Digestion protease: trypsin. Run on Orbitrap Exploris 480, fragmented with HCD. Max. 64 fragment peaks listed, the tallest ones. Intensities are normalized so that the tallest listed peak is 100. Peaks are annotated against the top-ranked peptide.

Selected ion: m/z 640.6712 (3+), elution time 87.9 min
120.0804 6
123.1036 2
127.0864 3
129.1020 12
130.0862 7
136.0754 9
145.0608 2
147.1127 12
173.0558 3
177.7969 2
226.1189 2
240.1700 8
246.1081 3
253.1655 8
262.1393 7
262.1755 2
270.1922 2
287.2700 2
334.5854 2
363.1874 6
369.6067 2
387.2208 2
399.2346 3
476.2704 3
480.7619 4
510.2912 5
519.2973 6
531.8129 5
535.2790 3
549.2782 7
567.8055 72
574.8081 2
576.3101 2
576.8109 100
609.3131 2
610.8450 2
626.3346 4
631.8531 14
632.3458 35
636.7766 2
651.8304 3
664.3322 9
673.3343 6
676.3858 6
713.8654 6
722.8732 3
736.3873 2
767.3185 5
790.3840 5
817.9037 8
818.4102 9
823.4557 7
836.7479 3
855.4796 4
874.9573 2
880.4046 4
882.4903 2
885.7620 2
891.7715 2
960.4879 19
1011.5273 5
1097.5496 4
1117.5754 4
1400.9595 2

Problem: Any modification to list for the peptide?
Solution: Yes (carbamylation on the N-terminus).

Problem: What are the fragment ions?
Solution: 120.0804 = immonium F | 129.1020 = y1-18 | 130.0862 = y1-17 | 136.0754 = immonium Y | 145.0608 = a1 | 147.1127 = y1 | 173.0558 = b1 | 262.1393 = y2 | 363.1874 = y3 | 476.2704 = y4 | 480.7619 = y8(2+) | 549.2782 = b9(2+) | 664.3322 = b11-18(2+) | 673.3343 = b11(2+) | 676.3858 = y6 | 713.8654 = b12-18(2+) | 722.8732 = b12(2+) | 790.3840 = b6 | 823.4557 = y7 | 960.4879 = b8 | 1097.5496 = b9

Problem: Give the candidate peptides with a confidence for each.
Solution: [+43.0058]-EYIRANLGHFTVITDK
Confidence: 0.85
Alternative assignments: other, probability 0.15

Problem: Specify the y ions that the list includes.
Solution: y1, y2, y3, y4, y6, y7 and y8.

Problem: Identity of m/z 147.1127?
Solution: The signal at m/z 147.1127 is annotated y1: the last residue (K), charge 1+.